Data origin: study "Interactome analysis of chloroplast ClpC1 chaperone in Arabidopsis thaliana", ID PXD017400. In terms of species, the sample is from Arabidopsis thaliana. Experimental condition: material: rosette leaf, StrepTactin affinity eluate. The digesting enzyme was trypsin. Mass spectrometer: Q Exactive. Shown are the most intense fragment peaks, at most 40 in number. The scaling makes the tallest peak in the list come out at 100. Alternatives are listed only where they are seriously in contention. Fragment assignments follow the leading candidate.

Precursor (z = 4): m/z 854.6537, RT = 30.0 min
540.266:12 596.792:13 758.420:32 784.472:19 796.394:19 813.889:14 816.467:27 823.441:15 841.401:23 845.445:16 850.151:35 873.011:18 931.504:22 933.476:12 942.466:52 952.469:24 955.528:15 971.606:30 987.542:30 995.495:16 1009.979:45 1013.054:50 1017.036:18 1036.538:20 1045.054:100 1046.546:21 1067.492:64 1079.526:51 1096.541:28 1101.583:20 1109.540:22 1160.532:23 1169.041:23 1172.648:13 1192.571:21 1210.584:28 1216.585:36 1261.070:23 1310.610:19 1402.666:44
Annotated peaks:
y7 942.466
y8 1079.526
y8++ 540.266
y9 1216.585
y10 1402.666
y14++ 952.469
y15++ 1009.979
y16++ 1067.492
y17++ 1160.532
y19++ 1261.070
y20++ 1310.610
y26++++ 813.889
b7 796.394
b10 1096.541
b19++ 1169.041
parent-H2O++++ 850.151
Best candidate: YPIEHGVVSNWDDMEKIWHHTFYNELR (90%)
Modifications: none
Molecular formula: C157H219N41O44S
Theoretical neutral mass: 3414.5880 Da
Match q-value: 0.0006
Residues the ladder does not order: P2-V7, S9-N10, M14-I17, T21-R27